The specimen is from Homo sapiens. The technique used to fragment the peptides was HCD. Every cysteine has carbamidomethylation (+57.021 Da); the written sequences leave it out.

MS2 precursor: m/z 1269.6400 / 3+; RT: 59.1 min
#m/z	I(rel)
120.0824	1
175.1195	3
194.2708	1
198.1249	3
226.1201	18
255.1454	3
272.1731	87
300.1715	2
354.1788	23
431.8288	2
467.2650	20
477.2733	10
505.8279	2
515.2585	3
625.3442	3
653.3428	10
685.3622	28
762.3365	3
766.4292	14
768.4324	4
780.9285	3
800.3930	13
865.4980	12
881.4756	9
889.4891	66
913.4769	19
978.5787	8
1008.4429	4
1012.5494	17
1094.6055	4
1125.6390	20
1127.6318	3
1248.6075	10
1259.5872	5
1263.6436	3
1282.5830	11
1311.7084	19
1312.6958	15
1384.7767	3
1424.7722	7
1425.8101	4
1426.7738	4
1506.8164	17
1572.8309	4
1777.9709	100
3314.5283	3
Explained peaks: y1 175.1195, y2 272.1731, y4 515.2585, y6 685.3622, y7 800.3930, y8 913.4769, y9 1012.5494, y10 1125.6390, y11 1311.7084, y12 1424.7722, y15 1777.9709, y15++ 889.4891, b22++ 1248.6075, y2-NH3 255.1454, precursor-H2O+++ 1263.6436, PQ-CO internal 198.1249, PQ internal 226.1201, LW internal 300.1715, PQQ internal 354.1788, PQQL internal 467.2650, PQQLW internal 653.3428, PQQLWL internal 766.4292
Best match: [Acetyl]-PLRPRPWREAGEASPGDDPQQLWLVLDGIQDPR
Est. probability: 90%
Formula: C169H260N50O51
Theoretical neutral mass: 3805.9289 Da
Mass error: -8.1 ppm
Bonds covered: 11 of 32
Protein's organism: Homo sapiens